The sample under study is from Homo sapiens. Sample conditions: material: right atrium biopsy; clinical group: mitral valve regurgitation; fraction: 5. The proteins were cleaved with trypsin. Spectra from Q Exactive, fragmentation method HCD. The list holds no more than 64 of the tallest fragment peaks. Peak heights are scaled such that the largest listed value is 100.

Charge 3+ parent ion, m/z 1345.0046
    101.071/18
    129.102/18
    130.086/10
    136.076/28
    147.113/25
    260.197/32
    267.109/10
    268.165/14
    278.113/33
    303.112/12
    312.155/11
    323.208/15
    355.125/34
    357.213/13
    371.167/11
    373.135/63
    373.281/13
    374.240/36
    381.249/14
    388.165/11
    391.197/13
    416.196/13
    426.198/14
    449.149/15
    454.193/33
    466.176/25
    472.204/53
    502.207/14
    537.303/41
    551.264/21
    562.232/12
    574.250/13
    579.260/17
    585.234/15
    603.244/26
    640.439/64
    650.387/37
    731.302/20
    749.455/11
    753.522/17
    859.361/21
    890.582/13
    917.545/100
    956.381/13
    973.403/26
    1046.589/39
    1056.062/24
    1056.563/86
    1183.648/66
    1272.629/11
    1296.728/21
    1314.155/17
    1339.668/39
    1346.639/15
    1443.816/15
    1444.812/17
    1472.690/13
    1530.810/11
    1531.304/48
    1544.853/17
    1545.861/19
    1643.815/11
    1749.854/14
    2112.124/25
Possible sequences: {"EDQVMQQNPPKFDKIEDMAMLTFLHEPAVLYNLK": "99%"}
Chemical formula: C181H282N44O54S3; Theoretical neutral mass: 4031.9835 Da; Share of listed intensity explained: 63%; Cleavages seen: 17 of 33; Protein: Myosin-7 (MYH7, P12883); Protein positions: 73-106; Precursor neutral mass: 4031.992 Da; Order not fixed by the main ion series: E1-Q3, P9-L21, T22-F23, P27-A28
Assigned peaks:
* 917.545 = y(8)
* 1183.648 = y(10)
* 373.135 = b(3)
* 472.204 = b(4)
* 537.303 = y(4)
* 1046.589 = y(9)
* 650.387 = y(5)
* 374.240 = y(3)
* 355.125 = b(3)-H2O
* 278.113 = internal YN
* 454.193 = b(4)-H2O
* 260.197 = y(2)
* 136.076 = imm. Y
* 603.244 = b(5)
* 973.403 = b(8)
* 147.113 = y(1)
* 859.361 = b(7)
* 1296.728 = y(11)
* 731.302 = b(6)
* 1545.861 = y(13) M+1
* 129.102 = y(1)-H2O
* 101.071 = imm. Q
* 1544.853 = y(13)
* 323.208 = internal PPK
* 449.149 = internal DMAM
* 585.234 = b(5)-H2O
* 268.165 = internal PAV
* 381.249 = internal PAVL
* 502.207 = internal MQQN
* 357.213 = y(3)-NH3
* 956.381 = b(8)-NH3
* 391.197 = internal KFD
* 388.165 = internal MQQ
* 749.455 = y(6)
* 371.167 = internal QQN
* 1530.810 = y(26)(2+)
* 130.086 = y(1)-NH3
* 267.109 = internal HE